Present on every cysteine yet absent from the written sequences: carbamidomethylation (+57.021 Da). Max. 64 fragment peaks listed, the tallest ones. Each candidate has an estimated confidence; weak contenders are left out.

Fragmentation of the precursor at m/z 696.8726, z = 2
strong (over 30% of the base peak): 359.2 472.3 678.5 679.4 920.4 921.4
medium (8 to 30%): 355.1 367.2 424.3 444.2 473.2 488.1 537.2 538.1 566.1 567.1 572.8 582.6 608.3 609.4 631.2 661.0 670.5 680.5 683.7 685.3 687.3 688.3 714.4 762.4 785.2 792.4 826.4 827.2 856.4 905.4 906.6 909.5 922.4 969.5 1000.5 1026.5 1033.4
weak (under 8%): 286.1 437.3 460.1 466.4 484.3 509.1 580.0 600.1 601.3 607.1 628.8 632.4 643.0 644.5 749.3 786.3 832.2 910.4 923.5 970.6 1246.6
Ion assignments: [(367.2, "y3"), (424.3, "y4"), (460.1, "a5"), (488.1, "b5"), (537.2, "y5"), (601.3, "b6"), (608.3, "y6"), (679.4, "y7"), (680.5, "y7 M+1"), (714.4, "b7"), (785.2, "b8"), (786.3, "b8 M+1"), (792.4, "y8"), (856.4, "b9"), (905.4, "y9"), (906.6, "y9 M+1"), (969.5, "b10"), (1026.5, "b11"), (1246.6, "b13")]
Assignment: DSDAVLLAAIGGYK, probability 0.99
Modifications: none; Formula: C62H101N15O21; Error: +0.7 ppm; Intensity explained: 29%; Backbone bonds with an ion: 8 of 13; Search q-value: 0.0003; Protein match: 3-isopropylmalate dehydrogenase (KP509_37G068000, A0A8T2Q8P5); Measured neutral mass: 1391.731 Da; Residues the ladder does not order: D1-V5, G12-Y13

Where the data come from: The sample comes from Ceratopteris richardii. Recorded for this sample: run type: fraction series; material: frond extract; extract: native extract, size exclusion chromatography. The peptides result from digestion with trypsin. Acquired on Orbitrap Fusion. Fragment tolerance: 0.5 m/z.